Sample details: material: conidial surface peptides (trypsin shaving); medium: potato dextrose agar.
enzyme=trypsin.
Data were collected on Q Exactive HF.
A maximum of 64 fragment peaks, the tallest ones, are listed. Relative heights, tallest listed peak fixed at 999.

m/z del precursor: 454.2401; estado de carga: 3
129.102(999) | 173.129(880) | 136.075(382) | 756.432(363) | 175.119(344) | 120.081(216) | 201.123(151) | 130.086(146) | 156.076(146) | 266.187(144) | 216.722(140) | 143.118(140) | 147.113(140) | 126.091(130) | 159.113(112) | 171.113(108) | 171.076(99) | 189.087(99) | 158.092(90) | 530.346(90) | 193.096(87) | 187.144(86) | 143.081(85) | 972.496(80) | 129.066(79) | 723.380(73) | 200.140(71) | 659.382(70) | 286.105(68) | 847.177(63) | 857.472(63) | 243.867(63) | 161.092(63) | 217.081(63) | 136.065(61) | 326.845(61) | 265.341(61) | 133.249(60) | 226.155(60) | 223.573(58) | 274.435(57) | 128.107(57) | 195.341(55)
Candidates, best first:
- SLSTDTPENLKR (confidence 0.99)
Chemical formula: C56H97N17O22; Precursor mass error: -0.7 ppm; Intensity explained: 34%; Neutral mass: 1359.698 Da
Fragment matches:
129.102(999) none | 173.129(880) a2 | 136.075(382) none | 756.432(363) y6 | 175.119(344) y1 | 120.081(216) none | 201.123(151) b2 | 130.086(146) none | 156.076(146) none | 266.187(144) none | 216.722(140) none | 143.118(140) none | 147.113(140) none | 126.091(130) none | 159.113(112) none | 171.113(108) none | 171.076(99) none | 189.087(99) none | 158.092(90) y1-NH3 | 530.346(90) y4 | 193.096(87) none | 187.144(86) none | 143.081(85) none | 972.496(80) y8 | 129.066(79) none | 723.380(73) none | 200.140(71) y3-NH3++ | 659.382(70) y5 | 286.105(68) none | 847.177(63) none | 857.472(63) y7 | 243.867(63) none | 161.092(63) none | 217.081(63) none | 136.065(61) none | 326.845(61) none | 265.341(61) none | 133.249(60) none | 226.155(60) none | 223.573(58) none | 274.435(57) none | 128.107(57) none | 195.341(55) none